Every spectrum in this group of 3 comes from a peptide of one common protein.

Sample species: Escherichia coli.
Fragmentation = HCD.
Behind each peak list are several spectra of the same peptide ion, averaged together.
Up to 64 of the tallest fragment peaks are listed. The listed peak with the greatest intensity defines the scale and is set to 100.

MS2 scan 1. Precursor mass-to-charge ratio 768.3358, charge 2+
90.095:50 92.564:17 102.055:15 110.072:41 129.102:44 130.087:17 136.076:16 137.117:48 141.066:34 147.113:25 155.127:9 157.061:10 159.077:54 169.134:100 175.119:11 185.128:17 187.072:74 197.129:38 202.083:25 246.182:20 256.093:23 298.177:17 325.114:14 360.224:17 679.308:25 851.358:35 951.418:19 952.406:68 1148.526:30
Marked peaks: 147.113 is y1 +K | 246.182 is y2 +V | 360.224 is y3 +N | 679.308 is y6 +TCD | 851.358 is y8 +GN(deam) | 952.406 is y9 +T | 1148.526 is y11 +PV | 187.072 is b2 +GE | 129.102 is y1-H2O | 130.087 is y1-NH3 | 256.093 is b3-H2O | 159.077 is a2 | 169.134 is int(PV-CO) | 197.129 is int(PV) | 202.083 is int(SN) | 298.177 is int(PVT) | 102.055 is immonium E
Best match: GESNPVTGN(deam)TCDNVK [98%]

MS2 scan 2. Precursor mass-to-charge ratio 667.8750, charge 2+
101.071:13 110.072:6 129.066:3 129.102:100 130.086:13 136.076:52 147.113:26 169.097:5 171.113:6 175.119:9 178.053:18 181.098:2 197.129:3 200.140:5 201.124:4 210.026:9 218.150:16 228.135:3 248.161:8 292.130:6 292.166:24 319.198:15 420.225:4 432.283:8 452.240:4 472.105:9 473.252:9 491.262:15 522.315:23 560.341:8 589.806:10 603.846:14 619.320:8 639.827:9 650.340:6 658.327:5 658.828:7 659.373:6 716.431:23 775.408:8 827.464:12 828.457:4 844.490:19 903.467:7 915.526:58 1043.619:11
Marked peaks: 147.113 is y1 +K | 218.150 is y2 +A | 319.198 is y3 +T | 432.283 is y4 +L | 560.341 is y5 +Q | 716.431 is y7 +GV | 844.490 is y8 +Q | 915.526 is y9 +A | 1043.619 is y10 +K | 522.315 is y10^2 | 603.846 is y11^2 +Y | 129.066 is b2 +GA | 292.130 is b3 +Y | 420.225 is b4 +K | 491.262 is b5 +A | 619.320 is b6 +Q | 775.408 is b8 +GV | 903.467 is b9 +Q | 452.240 is b9^2 | 129.102 is y1-H2O | 130.086 is y1-NH3 | 200.140 is y2-H2O | 201.124 is y2-NH3 | 827.464 is y8-NH3 | 473.252 is b5-H2O | 658.327 is b7-H2O | 101.071 is a2 | 228.135 is int(VQ) | 292.166 is int(YK) | 136.076 is immonium Y | 828.457 is y8-NH3 isotope
Best match: GAYKAQGVQLTAK [99%]

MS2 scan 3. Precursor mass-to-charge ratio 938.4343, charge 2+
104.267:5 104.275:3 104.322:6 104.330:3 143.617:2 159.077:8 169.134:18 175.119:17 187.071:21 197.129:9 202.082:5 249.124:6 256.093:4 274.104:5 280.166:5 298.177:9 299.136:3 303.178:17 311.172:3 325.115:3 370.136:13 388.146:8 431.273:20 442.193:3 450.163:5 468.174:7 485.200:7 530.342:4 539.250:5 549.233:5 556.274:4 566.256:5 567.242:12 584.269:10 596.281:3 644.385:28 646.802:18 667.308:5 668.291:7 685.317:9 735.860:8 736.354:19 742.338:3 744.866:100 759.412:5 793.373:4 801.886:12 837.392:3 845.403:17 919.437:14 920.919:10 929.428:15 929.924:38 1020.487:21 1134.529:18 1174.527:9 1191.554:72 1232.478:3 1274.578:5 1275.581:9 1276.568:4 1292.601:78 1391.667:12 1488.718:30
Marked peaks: 175.119 is y1 +R | 303.178 is y2 +Q | 431.273 is y3 +K | 530.342 is y4 +V | 644.385 is y5 +N | 759.412 is y6 +D | 919.437 is y7 +C(cam) | 1020.487 is y8 +T | 1134.529 is y9 +N | 1191.554 is y10 +G | 596.281 is y10^2 | 1292.601 is y11 +T | 646.802 is y11^2 | 1391.667 is y12 +V | 1488.718 is y13 +P | 744.866 is y13^2 | 801.886 is y14^2 +N | 845.403 is y15^2 +S | 187.071 is b2 +GE | 274.104 is b3 +S | 388.146 is b4 +N | 485.200 is b5 +P | 584.269 is b6 +V | 685.317 is b7 +T | 742.338 is b8 +G | 1232.478 is b12 | 1174.527 is y10-NH3 | 1275.581 is y11-NH3 | 735.860 is y13-H2O^2 | 736.354 is y13-NH3^2 | 793.373 is y14-NH3^2 | 256.093 is b3-H2O | 370.136 is b4-H2O | 468.174 is b5-NH3 | 566.256 is b6-H2O | 567.242 is b6-NH3 | 667.308 is b7-H2O | 668.291 is b7-NH3 | 159.077 is a2 | 556.274 is a6 | 929.428 is p-H2O^2 | 929.924 is p-NH3^2 | 169.134 is int(PV-CO) | 197.129 is int(PV) | 202.082 is int(SN) | 280.166 is int(PVT-H2O) | 298.177 is int(PVT) | 299.136 is int(SNP) | 311.172 is int(NPV) | 1276.568 is y11-NH3 isotope
Best match: GESNPVTGNTC(cam)DNVKQR [99%]

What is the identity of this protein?
Outer membrane protein A (ompA, P0A910).

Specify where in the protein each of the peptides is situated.
GAYKAQGVQLTAK (91-103), GESNPVTGNTCDNVK (301-315), GESNPVTGNTCDNVKQR (301-317).

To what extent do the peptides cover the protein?
The coverage comes to 30 of 346 residues, or 9%.